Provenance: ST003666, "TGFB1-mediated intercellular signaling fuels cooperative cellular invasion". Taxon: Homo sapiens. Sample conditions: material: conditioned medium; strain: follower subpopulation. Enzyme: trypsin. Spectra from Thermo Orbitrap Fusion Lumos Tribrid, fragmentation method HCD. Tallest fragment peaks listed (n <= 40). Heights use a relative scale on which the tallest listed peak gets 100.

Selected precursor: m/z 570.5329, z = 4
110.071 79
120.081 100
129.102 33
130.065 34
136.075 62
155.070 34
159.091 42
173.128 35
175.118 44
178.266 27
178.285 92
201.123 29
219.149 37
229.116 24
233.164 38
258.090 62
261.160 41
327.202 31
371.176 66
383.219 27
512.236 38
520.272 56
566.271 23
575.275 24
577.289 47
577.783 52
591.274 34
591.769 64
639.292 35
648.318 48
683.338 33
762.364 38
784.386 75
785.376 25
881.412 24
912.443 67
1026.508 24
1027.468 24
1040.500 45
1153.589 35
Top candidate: PC(cam)LPWNSATVLQQTYHAHR (99%)
Formula: C101H151N31O28S; Calculated mass: 2278.1066 Da; Error: -1.8 ppm; Explained intensity: 51%; Protein: Urokinase-type plasminogen activator (PLAU, P00749); Position in protein: 90-108; Measured neutral mass: 2278.102 Da; Order taken from the database: P1-C2, P4-T9, A17-H18
Fragment matches: y1 175.118; y3 383.219; y4 520.272; y5 683.338; y6 784.386; y7 912.443; y8 1040.500; y9 1153.589; y9²⁺ 577.289; b2 258.090; b3 371.176; b9 1027.468; y8-NH3²⁺ 512.236; parent-NH3⁴⁺ 566.271; int(TV-CO) 173.128; int(TV) 201.123; imm. H 110.071; imm. Y 136.075; imm. W 159.091